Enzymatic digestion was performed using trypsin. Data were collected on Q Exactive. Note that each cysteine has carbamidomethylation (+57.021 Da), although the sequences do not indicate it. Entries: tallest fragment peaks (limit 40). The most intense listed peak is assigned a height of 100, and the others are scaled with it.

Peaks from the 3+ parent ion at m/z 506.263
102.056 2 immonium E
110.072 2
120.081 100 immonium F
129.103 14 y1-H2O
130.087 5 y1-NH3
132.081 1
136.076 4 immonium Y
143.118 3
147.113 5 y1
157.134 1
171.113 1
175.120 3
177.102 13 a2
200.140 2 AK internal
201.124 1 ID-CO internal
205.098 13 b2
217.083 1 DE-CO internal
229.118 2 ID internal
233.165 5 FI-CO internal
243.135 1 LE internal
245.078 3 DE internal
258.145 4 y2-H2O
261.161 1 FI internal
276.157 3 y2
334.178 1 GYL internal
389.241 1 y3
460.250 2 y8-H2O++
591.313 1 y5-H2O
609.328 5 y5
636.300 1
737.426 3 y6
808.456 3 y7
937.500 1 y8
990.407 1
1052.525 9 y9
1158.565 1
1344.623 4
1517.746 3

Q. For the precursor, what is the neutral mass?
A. Applying (m/z − 1.00728) × 3 yields 1515.767 Da.

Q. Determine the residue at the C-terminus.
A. K, lysine.

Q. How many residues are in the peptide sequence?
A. Number of residues: 13.

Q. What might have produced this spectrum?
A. FGFIDEAKGYLEK
P(correct): 0.99
Other possibilities: none

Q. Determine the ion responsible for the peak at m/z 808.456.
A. The peak at m/z 808.456 belongs to y7, i.e. the last 7 residues (AKGYLEK), charge 1+.

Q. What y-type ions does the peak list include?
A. y1, y2, y3, y5, y6, y7, y8 and y9.

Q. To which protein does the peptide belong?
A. Alcohol dehydrogenase iron-type/glycerol dehydrogenase GldA domain-containing protein (HMPREF9195_01532, A0AA87TG55, Treponema medium), residues 42 to 54.